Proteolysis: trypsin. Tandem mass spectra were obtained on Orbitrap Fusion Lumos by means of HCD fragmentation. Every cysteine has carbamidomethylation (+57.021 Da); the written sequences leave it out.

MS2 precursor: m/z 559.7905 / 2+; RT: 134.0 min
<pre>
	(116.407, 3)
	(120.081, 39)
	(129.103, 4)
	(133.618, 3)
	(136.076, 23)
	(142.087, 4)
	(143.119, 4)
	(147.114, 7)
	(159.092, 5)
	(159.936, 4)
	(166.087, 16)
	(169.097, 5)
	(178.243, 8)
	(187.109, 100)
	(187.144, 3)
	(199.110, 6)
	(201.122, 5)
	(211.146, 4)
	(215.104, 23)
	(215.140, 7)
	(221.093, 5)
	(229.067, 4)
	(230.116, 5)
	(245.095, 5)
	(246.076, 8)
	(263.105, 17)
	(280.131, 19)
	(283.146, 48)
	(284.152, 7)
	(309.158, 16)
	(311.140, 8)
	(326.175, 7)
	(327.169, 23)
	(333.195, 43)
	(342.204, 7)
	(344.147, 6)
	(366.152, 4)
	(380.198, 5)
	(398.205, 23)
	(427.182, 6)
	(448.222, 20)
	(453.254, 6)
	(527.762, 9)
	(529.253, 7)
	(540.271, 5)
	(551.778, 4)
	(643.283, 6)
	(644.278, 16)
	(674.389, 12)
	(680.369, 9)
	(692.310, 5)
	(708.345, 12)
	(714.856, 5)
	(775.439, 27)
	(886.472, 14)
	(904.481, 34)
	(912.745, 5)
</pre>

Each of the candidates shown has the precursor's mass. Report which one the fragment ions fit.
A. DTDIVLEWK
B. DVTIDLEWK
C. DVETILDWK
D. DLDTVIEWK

Answer: C
b and y ions that find a matching peak: 3 for A, 4 for B, 8 for C and 5 for D.

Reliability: 99%
Ions assigned:
  187.109 a2
  333.195 y2
  904.481 y7
  775.439 y6
  215.104 b2
  448.222 y3
  886.472 y7-H2O
  674.389 y5
  147.114 y1
  215.140 internal-TI
  342.204 internal-ILD
  427.182 b4-H2O
  344.147 b3
  540.271 b5-H2O
  159.092 immonium W
  129.103 y1-H2O
  187.144 internal-TI-CO